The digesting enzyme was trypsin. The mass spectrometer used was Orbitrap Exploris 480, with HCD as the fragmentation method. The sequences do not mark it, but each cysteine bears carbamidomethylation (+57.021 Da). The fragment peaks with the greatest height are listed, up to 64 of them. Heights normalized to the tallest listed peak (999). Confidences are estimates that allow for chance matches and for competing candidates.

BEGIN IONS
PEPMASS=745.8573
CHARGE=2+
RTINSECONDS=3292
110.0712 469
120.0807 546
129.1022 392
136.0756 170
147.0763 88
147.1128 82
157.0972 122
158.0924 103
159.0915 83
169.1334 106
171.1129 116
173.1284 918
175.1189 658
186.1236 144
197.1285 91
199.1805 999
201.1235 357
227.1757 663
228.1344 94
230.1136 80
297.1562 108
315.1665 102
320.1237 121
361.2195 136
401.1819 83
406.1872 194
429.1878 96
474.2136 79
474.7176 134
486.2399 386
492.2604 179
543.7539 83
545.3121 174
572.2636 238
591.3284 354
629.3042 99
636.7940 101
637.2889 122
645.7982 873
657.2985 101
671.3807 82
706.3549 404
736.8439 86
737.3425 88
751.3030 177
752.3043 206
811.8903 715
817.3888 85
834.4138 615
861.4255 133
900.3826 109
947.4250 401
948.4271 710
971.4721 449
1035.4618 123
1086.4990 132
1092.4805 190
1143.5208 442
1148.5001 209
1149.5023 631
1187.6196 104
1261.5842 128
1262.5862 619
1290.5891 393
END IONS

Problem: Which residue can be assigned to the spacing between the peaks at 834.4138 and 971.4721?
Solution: Subtraction gives 137.0583, which matches the residue mass of histidine (H) (137.0589).

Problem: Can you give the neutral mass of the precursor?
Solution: The calculation (m/z − 1.00728) × 2 returns 1489.700 Da.

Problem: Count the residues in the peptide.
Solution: Length: 13 residues.

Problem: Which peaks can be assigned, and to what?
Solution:
y1 175.1189
y3 361.2195
y4 492.2604
y5 591.3284
y6 706.3549
y7 834.4138
y8 971.4721
y8(2+) 486.2399
y9 1086.4990
y9(2+) 543.7539
y10 1143.5208
y10(2+) 572.2636
y11 1290.5891
y11(2+) 645.7982
b2 201.1235
b6 657.2985
b8 900.3826
y1-NH3 158.0924
y7-NH3 817.3888
y11-H2O(2+) 636.7940
y11-NH3(2+) 637.2889
a2 173.1284
a6 629.3042
p-H2O(2+) 736.8439
p-NH3(2+) 737.3425
internal FGD 320.1237
imm H 110.0712
imm F 120.0807

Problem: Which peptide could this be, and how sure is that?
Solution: SIFGDHQDVMSVR
Estimated confidence: 99%

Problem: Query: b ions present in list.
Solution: b2, b6 and b8.

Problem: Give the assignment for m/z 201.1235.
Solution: The ion observed at m/z 201.1235 is b2. It represents the first 2 residues (SI), charge 1+.

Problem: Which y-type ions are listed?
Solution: y1, y3, y4, y5, y6, y7, y8, y9, y10 and y11.

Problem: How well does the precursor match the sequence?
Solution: theoretical_mz=745.8565; error=+1.1 ppm.